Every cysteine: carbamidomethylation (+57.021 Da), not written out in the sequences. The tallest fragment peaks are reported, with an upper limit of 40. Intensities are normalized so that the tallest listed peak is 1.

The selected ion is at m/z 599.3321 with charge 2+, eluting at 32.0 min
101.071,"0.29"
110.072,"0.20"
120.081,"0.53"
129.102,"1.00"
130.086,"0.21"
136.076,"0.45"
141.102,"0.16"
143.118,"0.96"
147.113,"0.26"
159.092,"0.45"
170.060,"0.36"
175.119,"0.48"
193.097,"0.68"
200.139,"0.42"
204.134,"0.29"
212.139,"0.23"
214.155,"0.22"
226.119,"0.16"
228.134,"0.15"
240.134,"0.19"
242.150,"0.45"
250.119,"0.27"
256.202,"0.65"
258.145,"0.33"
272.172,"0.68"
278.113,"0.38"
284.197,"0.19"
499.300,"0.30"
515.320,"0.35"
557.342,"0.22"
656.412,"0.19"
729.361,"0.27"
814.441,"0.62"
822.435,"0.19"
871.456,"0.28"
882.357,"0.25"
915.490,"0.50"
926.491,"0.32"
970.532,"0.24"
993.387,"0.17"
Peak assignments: -
Peptide matches: unassigned
Precursor neutral mass: 1196.650 Da

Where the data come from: Taxon: Equus caballus. For digestion, trypsin was used. MS/MS on Q Exactive HF, fragmentation by HCD.